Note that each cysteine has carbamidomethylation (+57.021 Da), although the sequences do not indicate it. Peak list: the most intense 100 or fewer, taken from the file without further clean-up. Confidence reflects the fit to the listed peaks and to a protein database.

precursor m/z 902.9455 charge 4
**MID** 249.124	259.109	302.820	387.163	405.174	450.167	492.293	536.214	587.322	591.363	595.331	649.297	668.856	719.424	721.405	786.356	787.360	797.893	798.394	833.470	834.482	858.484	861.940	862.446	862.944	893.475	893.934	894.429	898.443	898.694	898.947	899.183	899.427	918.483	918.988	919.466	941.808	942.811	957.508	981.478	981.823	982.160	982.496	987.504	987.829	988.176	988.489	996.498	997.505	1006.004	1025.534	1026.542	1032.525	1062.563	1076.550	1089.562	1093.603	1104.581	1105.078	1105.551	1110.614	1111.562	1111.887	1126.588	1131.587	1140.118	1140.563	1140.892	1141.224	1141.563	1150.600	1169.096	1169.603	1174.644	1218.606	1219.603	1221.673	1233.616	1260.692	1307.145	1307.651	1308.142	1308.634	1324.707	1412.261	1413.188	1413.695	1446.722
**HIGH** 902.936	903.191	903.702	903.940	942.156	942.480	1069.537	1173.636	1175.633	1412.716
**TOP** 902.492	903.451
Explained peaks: y4+ at 492.293; y5+ at 591.363; y6+ at 719.424; y7+ at 833.470; y10+ at 1173.636; y10++ at 587.322; y11++ at 668.856; y13++ at 797.893; y14++ at 861.940; y15++ at 918.483; y17++ at 1025.534; y19++ at 1104.581; y20++ at 1169.096; y21++ at 1233.616; y22++ at 1307.145; y24+++ at 941.808; y25+++ at 987.504; y28+++ at 1111.562; y29+++ at 1140.563; b3+ at 405.174; b4+ at 536.214; b5+ at 649.297; b6+ at 786.356; b8+ at 996.498; b2-H2O+ at 259.109; b3-H2O+ at 387.163; a2+ at 249.124; precursor-H2O++++ at 898.443; precursor-NH3++++ at 898.694; b6+ 13C at 787.360; y13++ 13C at 798.394; y14++ 13C at 862.446; y14++ 13C2 at 862.944; precursor-NH3++++ 13C at 898.947; y15++ 13C at 918.988; b8+ 13C at 997.505; y19++ 13C at 1105.078; y29+++ 13C at 1140.892; y29+++ 13C2 at 1141.224; y29+++ 13C3 at 1141.563; y20++ 13C at 1169.603; y10+ 13C at 1174.644; y22++ 13C at 1307.651; y22++ 13C2 at 1308.142; y22++ 13C3 at 1308.634
Top hit: (ac)-FSQMLHPIFEEASDVIKEEYPDKNQVVFAR
Chance of being right: 80%
Alternatives: none close

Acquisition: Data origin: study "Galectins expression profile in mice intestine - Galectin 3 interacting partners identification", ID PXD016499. The sample was taken from Mus musculus. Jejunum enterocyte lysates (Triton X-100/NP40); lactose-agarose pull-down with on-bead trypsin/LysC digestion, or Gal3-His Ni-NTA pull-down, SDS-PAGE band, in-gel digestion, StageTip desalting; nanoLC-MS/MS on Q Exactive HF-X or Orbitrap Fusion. Sample details: strain: C57BL/6; material: jejunum enterocytes. The proteins had been digested by trypsin. Fragmentation method: HCD.